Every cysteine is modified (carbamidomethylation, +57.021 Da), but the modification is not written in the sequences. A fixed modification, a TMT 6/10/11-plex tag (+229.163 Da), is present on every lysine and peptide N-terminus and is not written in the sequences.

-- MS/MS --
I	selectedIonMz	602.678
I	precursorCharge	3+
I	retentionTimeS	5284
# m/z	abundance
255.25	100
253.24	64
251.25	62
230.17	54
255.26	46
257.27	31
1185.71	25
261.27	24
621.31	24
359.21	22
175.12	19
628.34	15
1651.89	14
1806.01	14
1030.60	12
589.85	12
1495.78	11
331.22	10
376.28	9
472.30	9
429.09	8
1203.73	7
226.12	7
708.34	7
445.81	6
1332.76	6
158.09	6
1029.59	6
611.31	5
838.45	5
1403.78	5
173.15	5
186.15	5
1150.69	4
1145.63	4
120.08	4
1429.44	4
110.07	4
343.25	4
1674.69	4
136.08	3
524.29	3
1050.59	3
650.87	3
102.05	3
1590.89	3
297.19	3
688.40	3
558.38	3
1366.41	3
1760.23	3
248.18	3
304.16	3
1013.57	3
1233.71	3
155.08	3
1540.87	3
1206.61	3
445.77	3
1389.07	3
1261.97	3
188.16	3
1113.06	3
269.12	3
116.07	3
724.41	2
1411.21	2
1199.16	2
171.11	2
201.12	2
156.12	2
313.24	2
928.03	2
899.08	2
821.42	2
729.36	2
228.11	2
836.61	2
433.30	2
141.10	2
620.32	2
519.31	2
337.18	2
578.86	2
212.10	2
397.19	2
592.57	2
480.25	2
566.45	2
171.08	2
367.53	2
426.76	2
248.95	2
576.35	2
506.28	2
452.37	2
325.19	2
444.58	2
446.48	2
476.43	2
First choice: EFN(deam)SLKPGAVER
Conf.: 99%
Mods: deamidation on N3
Formula: C75[13C]8H134N18[15N]2O24
Theoretical neutral mass: 1805.0089 Da
Explained intensity: 31%
Cleavages seen: 10 of 11
Protein match: APOBEC1 complementation factor (A0A3Q2CSH6)
Residues: 251-262
Taxon: Cyprinodon variegatus
Neutral mass: 1805.012 Da
Order not fixed by the main ion series: P7-G8
Assignments: 175.12 y1, 304.16 y2, 628.34 y6, 1185.71 y9, 650.87 y10++, 724.41 y11++, 359.21 b1, 506.28 b2, 621.31 b3, 708.34 b4, 821.42 b5, 589.85 b6++, 1332.76 b8, 1403.78 b9, 158.09 y1-NH3, 611.31 y6-NH3, 331.22 a1, 1806.01 precursor, 226.12 internal-PGA, 325.19 internal-PGAV, 558.38 internal-SLK, 102.05 immonium E, 120.08 immonium F, 230.17 intact tag

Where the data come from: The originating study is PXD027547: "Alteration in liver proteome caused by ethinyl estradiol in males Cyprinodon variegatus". The sample was prepared from Cyprinodon variegatus. The sample: run type: fraction series; material: liver; sex: male; TMT mix: 5 ethinyl estradiol 100 ng/L pools and 5 solvent control (DMSO) pools; time: 7 days exposure. The proteins were cleaved with trypsin. Acquired on LTQ Orbitrap Elite.